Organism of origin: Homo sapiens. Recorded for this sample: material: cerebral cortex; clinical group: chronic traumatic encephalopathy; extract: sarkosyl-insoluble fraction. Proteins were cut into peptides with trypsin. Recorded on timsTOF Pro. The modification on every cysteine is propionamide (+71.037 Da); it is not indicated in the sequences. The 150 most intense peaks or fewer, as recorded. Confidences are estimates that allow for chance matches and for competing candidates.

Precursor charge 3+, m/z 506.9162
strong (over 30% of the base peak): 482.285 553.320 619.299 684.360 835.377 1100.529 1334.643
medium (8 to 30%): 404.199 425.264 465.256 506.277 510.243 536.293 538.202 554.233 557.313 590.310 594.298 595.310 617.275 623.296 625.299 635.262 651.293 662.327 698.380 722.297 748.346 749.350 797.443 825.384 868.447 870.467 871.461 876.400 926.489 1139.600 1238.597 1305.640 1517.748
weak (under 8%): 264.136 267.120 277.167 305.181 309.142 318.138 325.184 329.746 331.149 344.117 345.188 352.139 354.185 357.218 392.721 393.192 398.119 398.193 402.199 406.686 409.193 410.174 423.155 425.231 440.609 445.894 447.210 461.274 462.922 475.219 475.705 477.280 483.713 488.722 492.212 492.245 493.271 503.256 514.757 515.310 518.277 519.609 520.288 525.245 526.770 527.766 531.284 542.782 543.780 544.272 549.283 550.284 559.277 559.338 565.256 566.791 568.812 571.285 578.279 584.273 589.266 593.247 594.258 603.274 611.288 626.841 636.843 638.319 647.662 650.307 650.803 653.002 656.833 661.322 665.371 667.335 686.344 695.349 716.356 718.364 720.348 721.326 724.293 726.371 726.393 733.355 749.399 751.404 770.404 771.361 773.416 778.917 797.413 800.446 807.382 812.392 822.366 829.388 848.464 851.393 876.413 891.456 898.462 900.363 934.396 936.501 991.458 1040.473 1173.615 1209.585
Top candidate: SPPHCELMAGHLR, confident
Modifications: only the fixed ones
Chemical formula: C64H103N21O18S2
Share of listed intensity explained: 43%
Bond coverage: 10 of 12
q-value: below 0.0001
Source protein: Calcium homeostasis endoplasmic reticulum protein (CHERP, Q8IWX8)
Location: 186-198
Observed mass: 1517.727 Da
Order not shown by the fragments: H11-R13
Fragment ions: 425.26 -> y3; 482.29 -> y4; 553.32 -> y5; 277.17 -> y5^2; 684.36 -> y6; 797.44 -> y7; 926.49 -> y8; 1100.53 -> y9; 619.30 -> y10^2; 1334.64 -> y11; 716.36 -> y12^2; 593.25 -> b5; 722.30 -> b6; 835.38 -> b7; 483.71 -> b8^2; 465.26 -> y4-NH3; 536.29 -> y5-NH3; 667.34 -> y6-NH3; 264.14 -> b3-H2O; 409.19 -> b7-H2O^2; 565.26 -> a5; 807.38 -> a7; 635.26 -> internal-PPHCE; 651.29 -> internal-PHCEL; 748.35 -> internal-PPHCEL; 749.35 -> internal-PPHCEL iso1